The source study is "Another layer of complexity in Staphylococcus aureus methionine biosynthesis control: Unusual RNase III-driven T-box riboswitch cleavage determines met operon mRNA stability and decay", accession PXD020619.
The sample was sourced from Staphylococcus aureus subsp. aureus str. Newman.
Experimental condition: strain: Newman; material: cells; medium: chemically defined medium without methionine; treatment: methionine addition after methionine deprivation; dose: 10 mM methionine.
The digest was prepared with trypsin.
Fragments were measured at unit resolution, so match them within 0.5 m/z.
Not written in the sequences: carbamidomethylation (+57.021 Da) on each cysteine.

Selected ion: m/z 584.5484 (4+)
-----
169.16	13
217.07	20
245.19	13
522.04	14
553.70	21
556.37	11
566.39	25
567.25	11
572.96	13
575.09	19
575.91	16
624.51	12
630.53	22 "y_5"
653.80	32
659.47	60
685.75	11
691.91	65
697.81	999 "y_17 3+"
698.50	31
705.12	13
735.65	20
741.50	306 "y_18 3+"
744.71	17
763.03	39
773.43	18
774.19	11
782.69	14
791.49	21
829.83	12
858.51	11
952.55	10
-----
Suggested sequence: LMDSTELHDK[Label:13C(6)15N(2)]LWNNAQYLK[Label:13C(6)15N(2)]
Match confidence: near certain, 99%
Theoretical neutral mass: 2334.1649 Da
Explained intensity: 70%
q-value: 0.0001
Order not shown by the fragments: D3-N14, A15-K19